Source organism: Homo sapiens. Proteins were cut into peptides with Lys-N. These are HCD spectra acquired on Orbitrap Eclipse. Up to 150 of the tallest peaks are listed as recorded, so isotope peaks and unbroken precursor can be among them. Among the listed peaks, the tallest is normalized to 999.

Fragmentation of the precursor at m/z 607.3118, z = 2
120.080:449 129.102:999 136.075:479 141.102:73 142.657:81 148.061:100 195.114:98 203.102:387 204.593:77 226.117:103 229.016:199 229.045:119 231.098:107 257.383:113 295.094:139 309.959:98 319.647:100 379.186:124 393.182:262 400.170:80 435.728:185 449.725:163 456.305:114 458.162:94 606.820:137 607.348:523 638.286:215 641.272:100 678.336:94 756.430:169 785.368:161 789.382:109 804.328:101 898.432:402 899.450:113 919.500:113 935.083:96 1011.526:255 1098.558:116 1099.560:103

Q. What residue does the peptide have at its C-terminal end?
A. P (proline).

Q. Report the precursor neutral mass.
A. 1212.609 Da, where the mass equals 2 times (m/z − 1.00728).

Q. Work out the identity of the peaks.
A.
- y2, 203.102
- b5, 638.286
- b5++, 319.647
- b6, 785.368
- b6++, 393.182
- b7, 898.432
- b7++, 449.725
- b8, 1011.526
- b9, 1098.558
- imm F, 120.080
- b9 iso1, 1099.560

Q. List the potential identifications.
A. KEQDHFLISP [99%]

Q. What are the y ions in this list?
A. y2.

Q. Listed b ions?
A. b5, b6, b7, b8 and b9.